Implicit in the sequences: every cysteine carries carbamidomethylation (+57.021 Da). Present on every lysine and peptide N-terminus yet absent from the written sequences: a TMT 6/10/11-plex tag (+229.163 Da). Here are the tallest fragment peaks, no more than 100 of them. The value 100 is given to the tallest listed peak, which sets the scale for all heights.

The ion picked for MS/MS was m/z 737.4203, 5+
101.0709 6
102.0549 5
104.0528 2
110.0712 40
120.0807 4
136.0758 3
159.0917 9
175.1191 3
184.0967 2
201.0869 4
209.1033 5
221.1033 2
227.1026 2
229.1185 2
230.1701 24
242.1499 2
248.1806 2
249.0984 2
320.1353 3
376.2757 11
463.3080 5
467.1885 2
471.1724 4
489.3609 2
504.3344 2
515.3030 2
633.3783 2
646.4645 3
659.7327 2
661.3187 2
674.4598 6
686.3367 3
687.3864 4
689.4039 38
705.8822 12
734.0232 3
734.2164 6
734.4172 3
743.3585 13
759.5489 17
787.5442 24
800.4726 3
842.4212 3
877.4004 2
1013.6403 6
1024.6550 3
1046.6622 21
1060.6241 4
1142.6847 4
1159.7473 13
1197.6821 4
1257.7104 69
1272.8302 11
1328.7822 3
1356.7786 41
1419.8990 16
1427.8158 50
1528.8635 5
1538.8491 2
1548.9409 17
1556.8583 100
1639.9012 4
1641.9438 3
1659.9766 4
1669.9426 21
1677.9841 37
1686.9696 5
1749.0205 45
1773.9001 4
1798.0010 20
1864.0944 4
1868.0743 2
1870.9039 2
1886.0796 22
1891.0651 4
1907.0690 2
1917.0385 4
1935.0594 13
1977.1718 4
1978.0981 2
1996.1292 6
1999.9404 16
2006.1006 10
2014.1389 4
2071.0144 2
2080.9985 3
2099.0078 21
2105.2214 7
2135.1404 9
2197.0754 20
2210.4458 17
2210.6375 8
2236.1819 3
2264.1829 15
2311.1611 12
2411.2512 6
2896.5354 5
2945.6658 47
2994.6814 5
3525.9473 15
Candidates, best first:
1. KSLPEEDVAEIQHAEEFLIKPESK | 99%
PTMs: only the fixed ones
Theoretical neutral mass: 3682.0641 Da
Mass error: +0.3 ppm
Matched intensity: 73%
Bonds covered: 20 of 23
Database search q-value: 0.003
Organism: Homo sapiens
Precursor neutral mass: 3682.065 Da
Stretches of unproven order: K1-S2, P4-E5, P21-E22
Fragment matches:
376.2757 y1
463.3080 y2
689.4039 y4
1046.6622 y5
1159.7473 y6
1272.8302 y7
1419.8990 y8
1548.9409 y9
1677.9841 y10
1749.0205 y11
1886.0796 y12
2014.1389 y13
2896.5354 y21
674.4598 b2
787.5442 b3
1013.6403 b5
1142.6847 b6
1257.7104 b7
1356.7786 b8
1427.8158 b9
1556.8583 b10
1669.9426 b11
1798.0010 b12
1935.0594 b13
2006.1006 b14
2135.1404 b15
2264.1829 b16
2411.2512 b17
2994.6814 b20
1659.9766 y10-18
1868.0743 y12-18
1996.1292 y13-18
1538.8491 b10-18
1917.0385 b13-18
646.4645 a2
759.5489 a3
1328.7822 a8
1528.8635 a10
1641.9438 a11
1907.0690 a13
1978.0981 a14
2236.1819 a16
201.0869 int(AE)
209.1033 int(HA)
227.1026 int(PE)
242.1499 int(IQ)
467.1885 int(HAEE)
471.1724 int(PEED)
101.0709 Imm-Q
102.0549 Imm-E
110.0712 Imm-H
120.0807 Imm-F
230.1701 cleaved tag

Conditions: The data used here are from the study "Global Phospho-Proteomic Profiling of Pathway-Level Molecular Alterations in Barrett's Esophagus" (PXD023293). Sample organism: Homo sapiens. Recorded for this sample: material: esophageal biopsy; multiplexed: Barrett's esophagus, paired adjacent normal and non-Barrett's control biopsies. Digestion of the proteins employed trypsin. Note that the instrument was Q Exactive HF-X. Processing: isotope clusters collapsed and converted to charge 1; other peaks left as measured.